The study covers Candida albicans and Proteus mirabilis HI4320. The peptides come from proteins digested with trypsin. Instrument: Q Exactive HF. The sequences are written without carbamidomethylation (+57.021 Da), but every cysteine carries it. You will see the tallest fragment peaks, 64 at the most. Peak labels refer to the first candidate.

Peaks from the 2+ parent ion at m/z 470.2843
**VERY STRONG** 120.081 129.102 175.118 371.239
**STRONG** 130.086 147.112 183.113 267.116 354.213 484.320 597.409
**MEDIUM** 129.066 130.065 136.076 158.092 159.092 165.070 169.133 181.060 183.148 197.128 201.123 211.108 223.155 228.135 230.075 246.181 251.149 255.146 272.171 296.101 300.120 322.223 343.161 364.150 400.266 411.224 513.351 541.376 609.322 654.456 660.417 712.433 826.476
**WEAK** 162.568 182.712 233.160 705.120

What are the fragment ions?
158.092 y(1)-NH3, 175.118 y(1), 211.108 b(2)-NH3, 228.135 b(2), 343.161 b(3), 354.213 y(3)-NH3, 371.239 y(3), 484.320 y(4), 597.409 y(5), 712.433 y(6), 826.476 y(7)

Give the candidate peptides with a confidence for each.
LNDIIPVR
Conf.: very strong, 99%

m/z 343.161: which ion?
It is b(3) at m/z 343.161: the first 3 residues (LND), charge 1+.

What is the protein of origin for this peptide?
Exoribonuclease 2 (rnb, B4EW02, Proteus mirabilis), residues 624 to 631.

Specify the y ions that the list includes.
y1, y3, y4, y5, y6 and y7.